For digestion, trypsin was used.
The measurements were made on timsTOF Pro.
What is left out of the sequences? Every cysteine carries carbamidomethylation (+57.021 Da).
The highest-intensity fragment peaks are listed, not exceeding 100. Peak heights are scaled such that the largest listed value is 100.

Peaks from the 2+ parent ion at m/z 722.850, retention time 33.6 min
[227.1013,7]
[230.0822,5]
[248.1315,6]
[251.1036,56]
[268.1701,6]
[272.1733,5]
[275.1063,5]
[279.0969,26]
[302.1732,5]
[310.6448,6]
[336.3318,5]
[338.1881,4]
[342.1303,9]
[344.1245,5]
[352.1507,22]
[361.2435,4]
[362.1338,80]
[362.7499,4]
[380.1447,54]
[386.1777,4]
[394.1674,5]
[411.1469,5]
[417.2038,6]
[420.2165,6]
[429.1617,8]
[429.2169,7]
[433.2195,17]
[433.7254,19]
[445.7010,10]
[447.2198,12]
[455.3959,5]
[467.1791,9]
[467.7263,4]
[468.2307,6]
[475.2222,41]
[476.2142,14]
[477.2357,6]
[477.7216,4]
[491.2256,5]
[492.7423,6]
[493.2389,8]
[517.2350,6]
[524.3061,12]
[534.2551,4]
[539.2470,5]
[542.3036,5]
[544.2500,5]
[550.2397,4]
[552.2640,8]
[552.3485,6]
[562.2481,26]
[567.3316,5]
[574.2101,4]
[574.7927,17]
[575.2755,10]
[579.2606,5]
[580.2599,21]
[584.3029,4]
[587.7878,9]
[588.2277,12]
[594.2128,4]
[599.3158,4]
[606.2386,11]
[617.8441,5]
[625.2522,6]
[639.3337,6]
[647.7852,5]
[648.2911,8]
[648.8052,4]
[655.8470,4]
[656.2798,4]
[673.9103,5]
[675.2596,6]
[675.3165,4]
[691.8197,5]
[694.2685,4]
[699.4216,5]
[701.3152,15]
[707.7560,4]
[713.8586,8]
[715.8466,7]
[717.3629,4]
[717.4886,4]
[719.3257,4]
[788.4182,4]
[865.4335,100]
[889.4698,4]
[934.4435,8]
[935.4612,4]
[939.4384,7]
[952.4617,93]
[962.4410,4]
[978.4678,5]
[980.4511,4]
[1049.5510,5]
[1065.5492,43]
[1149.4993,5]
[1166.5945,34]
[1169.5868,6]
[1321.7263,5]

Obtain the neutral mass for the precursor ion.
The neutral mass is 1443.685 Da, from (m/z − 1.00728) × 2.

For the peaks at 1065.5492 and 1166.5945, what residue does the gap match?
The interval measures 101.0453 and matches threonine (T), residue mass 101.0477.

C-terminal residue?
Lysine, i.e. K.

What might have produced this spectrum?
{"DYTLSPEDYTLK": 0.99}

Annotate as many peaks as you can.
y3 361.2435
y4 524.3061
y5 639.3337
y7 865.4335
y7^2 433.2195
y8 952.4617
y9 1065.5492
y10 1166.5945
b2 279.0969
b3 380.1447
b5 580.2599
y8-H2O 934.4435
y8-H2O^2 467.7263
y10-H2O^2 574.7927
b3-H2O 362.1338
b4-H2O 475.2222
b5-H2O 562.2481
a2 251.1036
a3 352.1507
a5 552.2640
int(PE) 227.1013
int(TLS) 302.1732
int(PED) 342.1303
int(SPED) 429.1617
int(PEDYT) 606.2386
int(PEDYTL) 719.3257
y7^2 13C 433.7254

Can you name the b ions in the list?
b2, b3 and b5.

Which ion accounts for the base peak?
m/z: 865.4335 | Ion: y7 | Description: the last 7 residues (PEDYTLK), charge 1+